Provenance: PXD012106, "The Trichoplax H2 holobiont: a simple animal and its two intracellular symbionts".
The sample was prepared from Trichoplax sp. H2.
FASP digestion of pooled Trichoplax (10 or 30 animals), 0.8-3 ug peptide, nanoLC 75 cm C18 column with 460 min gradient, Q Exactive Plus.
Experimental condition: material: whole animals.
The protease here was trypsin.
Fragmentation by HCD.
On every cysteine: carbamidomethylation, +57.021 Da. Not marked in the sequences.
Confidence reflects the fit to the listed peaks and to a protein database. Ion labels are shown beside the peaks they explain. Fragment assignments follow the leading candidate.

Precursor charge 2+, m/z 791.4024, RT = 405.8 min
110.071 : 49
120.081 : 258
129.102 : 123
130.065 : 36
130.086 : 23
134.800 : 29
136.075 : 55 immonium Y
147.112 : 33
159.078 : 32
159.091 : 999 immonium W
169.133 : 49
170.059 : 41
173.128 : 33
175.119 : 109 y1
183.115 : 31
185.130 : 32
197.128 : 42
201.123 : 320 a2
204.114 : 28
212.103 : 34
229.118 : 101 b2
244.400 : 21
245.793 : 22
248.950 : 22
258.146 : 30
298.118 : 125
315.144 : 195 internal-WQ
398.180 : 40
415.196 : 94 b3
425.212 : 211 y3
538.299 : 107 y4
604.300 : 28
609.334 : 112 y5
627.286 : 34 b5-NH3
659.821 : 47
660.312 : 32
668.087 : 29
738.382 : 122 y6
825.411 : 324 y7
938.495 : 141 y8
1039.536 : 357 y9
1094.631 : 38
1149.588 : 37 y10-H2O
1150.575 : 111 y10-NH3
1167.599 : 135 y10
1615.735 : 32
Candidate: DLWQTLSEAISYR (99%)
Modified residues: none | Elemental formula: C71H108N18O23 | Calculated monoisotopic mass: 1580.7835 Da | Precursor error: +4.3 ppm | Bonds covered: 10 of 12 | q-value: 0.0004 | Source protein: Aminopeptidase (TRIADDRAFT_20166, B3RHX4) | Position in protein: 462-474